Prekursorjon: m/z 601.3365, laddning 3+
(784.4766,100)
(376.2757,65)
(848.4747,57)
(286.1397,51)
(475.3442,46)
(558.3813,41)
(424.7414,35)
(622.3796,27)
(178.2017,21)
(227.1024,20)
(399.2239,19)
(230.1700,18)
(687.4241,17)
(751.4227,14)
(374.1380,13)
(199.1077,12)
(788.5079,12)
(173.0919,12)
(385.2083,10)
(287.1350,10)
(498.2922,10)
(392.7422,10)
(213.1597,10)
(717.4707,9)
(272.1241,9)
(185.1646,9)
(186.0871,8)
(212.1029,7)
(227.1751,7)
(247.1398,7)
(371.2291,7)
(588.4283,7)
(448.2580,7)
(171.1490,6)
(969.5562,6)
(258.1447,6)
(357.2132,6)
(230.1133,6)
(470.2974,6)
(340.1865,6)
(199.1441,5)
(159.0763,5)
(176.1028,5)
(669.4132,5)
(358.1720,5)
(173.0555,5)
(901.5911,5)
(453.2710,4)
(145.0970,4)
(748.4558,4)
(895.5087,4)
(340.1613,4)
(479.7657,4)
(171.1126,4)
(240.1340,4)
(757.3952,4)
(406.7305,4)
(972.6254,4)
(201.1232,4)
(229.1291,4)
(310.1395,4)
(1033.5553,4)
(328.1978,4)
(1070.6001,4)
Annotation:
m/z 145.0970: internal AT-CO
m/z 159.0763: internal TG
m/z 171.1126: internal VA
m/z 171.1490: internal VV-CO
m/z 173.0555: b2
m/z 173.0919: internal AT
m/z 185.1646: internal LV-CO
m/z 186.0871: internal GQ
m/z 199.1077: internal PE-CO
m/z 199.1441: internal VV
m/z 212.1029: internal ATG-H2O
m/z 213.1597: internal LV
m/z 227.1024: internal PE
m/z 227.1751: internal IL
m/z 230.1133: internal ATG
m/z 230.1700: cleaved tag
m/z 258.1447: a3
m/z 286.1397: b3
m/z 287.1350: internal TGQ
m/z 358.1720: internal ATGQ
m/z 371.2291: a4
m/z 374.1380: internal PEM[Oxidation]
m/z 376.2757: y1
m/z 392.7422: y5-CH4SO^2+
m/z 399.2239: b4
m/z 424.7414: y5^2+
m/z 470.2974: a5
m/z 475.3442: y2
m/z 479.7657: y6-H2O^2+
m/z 498.2922: b5
m/z 558.3813: y3-CH4SO
m/z 622.3796: y3
m/z 687.4241: y4-CH4SO
m/z 751.4227: y4
m/z 784.4766: y5-CH4SO
m/z 848.4747: y5
m/z 969.5562: y7-CH4SO
m/z 1033.5553: y7
m/z 1070.6001: y8-CH4SO
Assignment: GDILVVATGQPEM[Oxidation]VK[TMT6plex]
ID confidence: secure
Chemical formula: C76[13C]4H137N18[15N]O25S; Monoisotopic mass: 1800.9858 Da; Mass error: +1.0 ppm; Intensity explained: 82%; Backbone bonds with an ion: 10 of 14; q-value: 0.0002; From protein: C-1-tetrahydrofolate synthase, cytoplasmic (Mthfd1, Q922D8); Protein positions: 209-223; Species: Mus musculus; Residues the ladder does not order: G1-D2, V6-T8, G9-Q10

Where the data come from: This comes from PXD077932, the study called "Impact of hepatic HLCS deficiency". Organism(s): Mus musculus. Experimental condition: run type: fraction series; material: liver; genotype: Hlcs floxed; time: 24 h fasted; tmt mix: eGFP-injected control and iCre-injected Hlcs liver knockout; fraction: 19. Proteolysis: trypsin. Peptides were fragmented with HCD and the spectra were recorded on Orbitrap Fusion Lumos.